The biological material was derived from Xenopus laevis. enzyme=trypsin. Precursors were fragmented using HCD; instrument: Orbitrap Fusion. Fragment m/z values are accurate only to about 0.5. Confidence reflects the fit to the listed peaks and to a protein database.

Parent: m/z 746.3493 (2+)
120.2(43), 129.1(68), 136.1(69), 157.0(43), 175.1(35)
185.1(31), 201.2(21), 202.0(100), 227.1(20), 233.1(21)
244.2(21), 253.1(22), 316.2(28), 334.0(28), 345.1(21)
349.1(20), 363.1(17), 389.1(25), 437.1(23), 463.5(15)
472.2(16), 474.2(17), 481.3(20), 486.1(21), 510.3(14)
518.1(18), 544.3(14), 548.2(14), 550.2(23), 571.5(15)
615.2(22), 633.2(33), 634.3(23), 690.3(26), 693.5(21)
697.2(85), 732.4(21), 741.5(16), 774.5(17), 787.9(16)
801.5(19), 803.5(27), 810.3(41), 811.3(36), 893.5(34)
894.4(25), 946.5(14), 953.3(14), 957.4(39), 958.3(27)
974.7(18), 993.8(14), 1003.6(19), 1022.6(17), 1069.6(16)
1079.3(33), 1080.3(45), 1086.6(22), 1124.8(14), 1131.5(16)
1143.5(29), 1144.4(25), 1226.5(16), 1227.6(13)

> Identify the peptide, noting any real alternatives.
{"SNFGEFIFLM(ox)DR": "99%"}

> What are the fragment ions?
120.2 → imm F
157.0 → y1-H2O+
175.1 → y1+
202.0 → b2+
349.1 → b3+
389.1 → b4-NH3+
437.1 → y3+
518.1 → b5-NH3+
550.2 → y4+
697.2 → y5+
810.3 → y6+
957.4 → y7+
958.3 → y7+ iso1
1086.6 → y8+
1143.5 → y9+
1144.4 → y9+ iso1

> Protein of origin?
MGC83495 protein (vwa5a.2.L, Q6IND5), residues 276 to 287.

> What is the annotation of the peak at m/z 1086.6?
What appears at m/z 1086.6 is y8+, namely the last 8 residues (EFIFLMDR), charge 1+.